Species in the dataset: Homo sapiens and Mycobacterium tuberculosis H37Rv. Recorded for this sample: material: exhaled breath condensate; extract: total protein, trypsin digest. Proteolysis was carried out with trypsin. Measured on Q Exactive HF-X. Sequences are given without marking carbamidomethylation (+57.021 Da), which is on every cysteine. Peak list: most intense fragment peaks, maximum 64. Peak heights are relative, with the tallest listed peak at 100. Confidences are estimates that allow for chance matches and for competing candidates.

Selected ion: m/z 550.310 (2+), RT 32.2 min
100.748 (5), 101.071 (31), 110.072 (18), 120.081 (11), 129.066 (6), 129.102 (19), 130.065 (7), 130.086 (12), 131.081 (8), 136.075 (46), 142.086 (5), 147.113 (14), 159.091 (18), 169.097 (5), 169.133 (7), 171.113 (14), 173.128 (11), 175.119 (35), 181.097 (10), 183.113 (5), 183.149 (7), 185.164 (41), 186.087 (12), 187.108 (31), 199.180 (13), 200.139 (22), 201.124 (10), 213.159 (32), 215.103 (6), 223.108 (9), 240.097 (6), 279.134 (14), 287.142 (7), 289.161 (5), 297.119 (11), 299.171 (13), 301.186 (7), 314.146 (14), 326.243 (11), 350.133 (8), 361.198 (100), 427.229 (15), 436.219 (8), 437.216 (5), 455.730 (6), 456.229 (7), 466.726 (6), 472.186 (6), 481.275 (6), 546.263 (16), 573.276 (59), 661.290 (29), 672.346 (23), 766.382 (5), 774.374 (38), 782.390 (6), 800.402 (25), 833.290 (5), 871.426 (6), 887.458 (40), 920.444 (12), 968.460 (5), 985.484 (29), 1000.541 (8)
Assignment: VLILDQENR
Assignment confidence: 0.99
Modified residues: none | Monoisotopic mass: 1098.6033 Da | Intensity explained: 28% | Backbone bonds with an ion: 7 of 8 | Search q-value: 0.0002 | Organism: Mycobacterium tuberculosis
Ion assignments:
100.748 5 unknown
101.071 31 imm Q
110.072 18 unknown
120.081 11 unknown
129.066 6 unknown
129.102 19 unknown
130.065 7 unknown
130.086 12 unknown
131.081 8 unknown
136.075 46 unknown
142.086 5 unknown
147.113 14 unknown
159.091 18 unknown
169.097 5 unknown
169.133 7 unknown
171.113 14 unknown
173.128 11 unknown
175.119 35 y1
181.097 10 unknown
183.113 5 unknown
183.149 7 unknown
185.164 41 a2
186.087 12 unknown
187.108 31 unknown
199.180 13 unknown
200.139 22 unknown
201.124 10 unknown
213.159 32 b2
215.103 6 unknown
223.108 9 unknown
240.097 6 unknown
279.134 14 unknown
287.142 7 unknown
289.161 5 y2
297.119 11 unknown
299.171 13 unknown
301.186 7 unknown
314.146 14 unknown
326.243 11 b3
350.133 8 unknown
361.198 100 unknown
427.229 15 unknown
436.219 8 unknown
437.216 5 unknown
455.730 6 unknown
456.229 7 unknown
466.726 6 unknown
472.186 6 unknown
481.275 6 unknown
546.263 16 y4
573.276 59 unknown
661.290 29 y5
672.346 23 unknown
766.382 5 unknown
774.374 38 y6
782.390 6 unknown
800.402 25 unknown
833.290 5 unknown
871.426 6 unknown
887.458 40 y7
920.444 12 unknown
968.460 5 unknown
985.484 29 unknown
1000.541 8 y8
Probably mixed in: IGQQVPDWR [z=2] - 171.113 is b2 | 299.171 is b3 | 361.198 is y2 | 427.229 is b4 | 573.276 is y4 | 672.346 is y5 | 800.402 is y6 | 985.484 is y8